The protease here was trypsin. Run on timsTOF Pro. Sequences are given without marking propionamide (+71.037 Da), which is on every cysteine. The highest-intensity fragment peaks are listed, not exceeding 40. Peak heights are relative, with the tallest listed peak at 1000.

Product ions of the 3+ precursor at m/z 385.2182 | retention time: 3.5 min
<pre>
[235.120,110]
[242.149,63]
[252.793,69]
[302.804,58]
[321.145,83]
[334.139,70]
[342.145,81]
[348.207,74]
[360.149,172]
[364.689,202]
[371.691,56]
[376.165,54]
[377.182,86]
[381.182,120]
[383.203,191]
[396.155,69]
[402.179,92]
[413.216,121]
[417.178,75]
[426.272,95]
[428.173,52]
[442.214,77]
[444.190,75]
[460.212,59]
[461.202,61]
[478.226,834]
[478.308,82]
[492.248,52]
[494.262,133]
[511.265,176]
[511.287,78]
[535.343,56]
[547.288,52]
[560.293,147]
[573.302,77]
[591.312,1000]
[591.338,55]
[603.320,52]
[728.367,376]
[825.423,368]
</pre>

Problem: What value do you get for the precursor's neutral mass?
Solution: The calculation (m/z − 1.00728) × 3 returns 1152.633 Da.

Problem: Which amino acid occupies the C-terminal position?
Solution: Arginine [R].

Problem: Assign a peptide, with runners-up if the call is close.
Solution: KSIPHITSDR
Match probability: 0.99

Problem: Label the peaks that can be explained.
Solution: 235.120 is int. PH, 348.207 is int. IPH, 360.149 is y3-NH3, 364.689 is y6^2+, 377.182 is y3, 413.216 is y7^2+, 426.272 is b4, 460.212 is y4-H2O, 461.202 is y4-NH3, 478.226 is y4, 573.302 is y5-H2O, 591.312 is y5, 728.367 is y6, 825.423 is y7

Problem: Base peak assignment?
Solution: You are looking at y5 at m/z 591.312, which corresponds to the last 5 residues (ITSDR), charge 1+.

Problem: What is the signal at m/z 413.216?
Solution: m/z 413.216 = y7^2+; the last 7 residues (PHITSDR), charge 2+.

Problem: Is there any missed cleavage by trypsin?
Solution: The enzyme failed to cut after K1, giving a count of 1.

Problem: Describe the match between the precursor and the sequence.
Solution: The error is +6.6 ppm, given a calculated m/z of 385.2157.